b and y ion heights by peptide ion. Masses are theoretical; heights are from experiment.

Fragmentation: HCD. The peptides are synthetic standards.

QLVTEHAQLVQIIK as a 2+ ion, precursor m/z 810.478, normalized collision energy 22
147.113  1.00 "y1"
242.150  0.39 "b2"
260.197  0.36 "y2"
341.218  0.38 "b3"
501.340  0.84 "y4"
624.341  0.82 "b11 2+"
680.883  0.30 "b12 2+"
689.906  0.78 "y12 2+"
708.367  0.28 "b6"
779.405  0.32 "b7"
912.588  0.69 "y8"
1049.647  0.72 "y9"
1119.616  0.59 "b10"
1279.737  0.63 "y11"

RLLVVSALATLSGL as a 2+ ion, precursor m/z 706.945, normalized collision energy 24
132.102  0.33 "y1"
189.123  0.29 "y2"
276.155  1.00 "y3"
389.239  0.34 "y4"
462.305  0.23 "b9 2+"
482.345  0.37 "b4"
490.287  0.37 "y5"
512.829  0.83 "b10 2+"
569.371  0.45 "b11 2+"
581.413  0.21 "b5"
612.887  0.72 "b12 2+"
641.398  0.23 "b13 2+"
674.408  0.37 "y7"
739.482  0.58 "b7"
852.567  0.62 "b8"
923.604  0.70 "b9"
1024.651  0.68 "b10"
1137.735  0.85 "b11"

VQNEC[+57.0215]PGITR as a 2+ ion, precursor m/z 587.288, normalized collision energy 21
175.119  0.04 "y1"
228.134  0.66 "b2"
276.167  0.12 "y2"
342.177  0.09 "b3"
389.251  0.01 "y3"
446.272  0.01 "y4"
471.220  0.11 "b4"
473.724  0.07 "y8 2+"
537.753  0.23 "y9 2+"
543.325  0.36 "y5"
631.250  0.14 "b5"
703.356  0.23 "y6"
832.398  0.16 "y7"
898.409  0.06 "b8"
946.441  1.00 "y8"
999.456  0.01 "b9"

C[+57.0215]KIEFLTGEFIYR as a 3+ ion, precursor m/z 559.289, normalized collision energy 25
175.119  0.08 "y1"
226.137  0.01 "y3 2+"
289.133  0.03 "b2"
299.671  0.13 "y4 2+"
338.182  0.28 "y2"
339.668  0.07 "b5 2+"
364.192  0.01 "y5 2+"
392.703  0.03 "y6 2+"
396.210  0.10 "b6 2+"
402.217  0.03 "b3"
443.227  0.27 "y7 2+"
446.733  0.20 "b7 2+"
451.266  0.35 "y3"
475.244  0.06 "b8 2+"
499.769  0.03 "y8 2+"
531.260  0.13 "b4"
539.766  0.06 "b9 2+"
573.303  0.02 "y9 2+"
598.335  0.81 "y4"
613.300  0.02 "b10 2+"
678.328  0.56 "b5"
727.377  0.29 "y5"
784.399  1.00 "y6"
791.412  0.44 "b6"
885.446  0.75 "y7"
892.460  0.10 "b7"
949.481  0.05 "b8"
998.531  0.02 "y8"
1078.524  0.07 "b9"
1225.592  0.03 "b10"

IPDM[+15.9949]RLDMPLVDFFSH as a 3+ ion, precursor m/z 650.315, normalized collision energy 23
156.077  0.35 "y1"
211.144  0.16 "b2"
243.109  0.13 "y2"
326.171  0.05 "b3"
371.699  0.03 "b6 2+"
376.174  0.03 "y6 2+"
390.177  0.05 "y3"
429.213  0.50 "b7 2+"
481.243  0.92 "y8 2+"
494.733  0.60 "b8 2+"
537.246  0.20 "y4"
543.260  0.40 "b9 2+"
546.763  0.13 "y9 2+"
599.802  0.62 "b10 2+"
629.308  0.51 "b5"
649.336  0.36 "b11 2+"
652.273  0.51 "y5"
706.849  0.26 "b12 2+"
751.341  0.36 "y6"
780.383  0.08 "b13 2+"
812.387  0.11 "y13 2+"
853.918  0.06 "b14 2+"
857.419  0.07 "b7"
864.425  0.14 "y7"
869.900  0.26 "y14 2+"
897.434  0.10 "b15 2+"
918.426  1.00 "y15 2+"
961.478  0.32 "y8"
988.459  0.30 "b8"
1085.512  0.03 "b9"
1092.518  0.11 "y9"
1198.596  0.04 "b10"

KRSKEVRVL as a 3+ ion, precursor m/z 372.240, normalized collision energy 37
132.102  0.16 "y1"
231.170  0.09 "y2"
372.235  0.73 "b3"
387.271  0.42 "y3"
486.340  1.00 "y4"
493.809  0.17 "y8 2+"
500.330  0.09 "b4"
615.382  0.47 "y5"

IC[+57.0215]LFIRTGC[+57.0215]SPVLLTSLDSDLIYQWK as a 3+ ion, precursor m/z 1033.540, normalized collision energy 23
147.113  0.26 "y1"
274.122  0.13 "b2"
333.192  0.46 "y2"
461.251  0.31 "y3"
534.274  0.12 "b4"
624.314  1.00 "y4"
653.326  0.10 "b11 2+"
702.860  0.71 "b12 2+"
737.398  0.30 "y5"
759.402  0.73 "b13 2+"
815.944  0.39 "b14 2+"
850.482  0.17 "y6"
866.468  0.46 "b15 2+"
946.014  0.13 "y16 2+"
965.509  0.25 "y7"
989.530  0.16 "y17 2+"
1024.039  0.61 "b18 2+"
1052.541  0.42 "y8"
1121.559  0.17 "b9"
1125.069  0.19 "b20 2+"
1167.568  0.92 "y9"
1181.611  0.19 "b21 2+"
1208.591  0.28 "b10"
1280.652  0.45 "y10"
1367.684  0.61 "y11"
1404.713  0.41 "b12"
1468.732  0.70 "y12"
1517.797  0.24 "b13"
1581.816  0.14 "y13"
1630.881  0.18 "b14"

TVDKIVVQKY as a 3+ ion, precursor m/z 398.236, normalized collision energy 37
182.081  0.18 "y1"
201.123  0.23 "b2"
310.176  1.00 "y2"
316.150  0.08 "b3"
438.235  0.11 "y3"
439.279  0.05 "y7 2+"
442.266  0.06 "b8 2+"
444.245  0.08 "b4"
496.792  0.02 "y8 2+"
537.303  0.21 "y4"
557.329  0.24 "b5"
636.372  0.19 "y5"
656.398  0.06 "b6"
749.456  0.08 "y6"
877.551  0.02 "y7"
992.578  0.02 "y8"

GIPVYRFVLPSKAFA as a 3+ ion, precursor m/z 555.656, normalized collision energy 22
171.113  0.12 "b2"
237.123  0.01 "y2"
268.166  0.01 "b3"
310.674  0.10 "y6 2+"
367.216  0.03 "y7 2+"
466.771  0.03 "b8 2+"
523.313  0.03 "b9 2+"
620.340  0.24 "y6"
649.866  0.10 "y11 2+"
699.401  0.05 "y12 2+"
733.424  0.04 "y7"
747.927  1.00 "y13 2+"
932.535  0.02 "b8"